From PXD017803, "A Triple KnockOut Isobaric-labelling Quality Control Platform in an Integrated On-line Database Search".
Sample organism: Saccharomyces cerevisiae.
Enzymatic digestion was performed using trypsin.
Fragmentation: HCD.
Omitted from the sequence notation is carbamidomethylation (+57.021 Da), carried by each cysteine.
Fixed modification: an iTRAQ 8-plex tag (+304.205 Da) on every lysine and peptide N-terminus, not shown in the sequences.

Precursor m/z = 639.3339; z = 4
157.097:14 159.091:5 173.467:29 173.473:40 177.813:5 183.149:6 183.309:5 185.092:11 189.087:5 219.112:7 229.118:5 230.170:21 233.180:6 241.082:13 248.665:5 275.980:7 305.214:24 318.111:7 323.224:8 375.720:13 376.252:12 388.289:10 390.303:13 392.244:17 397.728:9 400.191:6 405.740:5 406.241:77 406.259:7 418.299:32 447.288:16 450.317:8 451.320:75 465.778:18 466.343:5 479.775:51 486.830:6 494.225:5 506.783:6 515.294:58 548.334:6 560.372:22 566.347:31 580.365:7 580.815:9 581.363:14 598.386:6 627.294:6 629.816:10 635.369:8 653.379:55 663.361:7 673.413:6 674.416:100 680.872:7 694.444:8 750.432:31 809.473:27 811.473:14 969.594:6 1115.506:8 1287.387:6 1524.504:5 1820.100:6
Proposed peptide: AALNHFAMDIASEEPSDK 0.99
Calculated monoisotopic mass: 2553.2995 Da
Error: +2.7 ppm
Cleavages seen: 12 of 17
Species: Saccharomyces cerevisiae
Marked peaks: 157.097 [PS-CO internal], 185.092 [PS internal], 219.112 [FA internal], 229.118 [DI internal], 305.214 [cleaved tag], 318.111 [AMD internal], 375.720 [y4++], 376.252 [b1], 397.728 [b5-NH3++], 406.241 [b5++], 447.288 [b2], 451.320 [y1], 479.775 [b6++], 506.783 [b7-NH3++], 515.294 [b7++], 548.334 [y2-H2O], 560.372 [b3], 566.347 [y2], 580.815 [b8++], 629.816 [b9-NH3++], 635.369 [y3-H2O], 653.379 [y3], 674.416 [b4], 750.432 [y4], 811.473 [b5]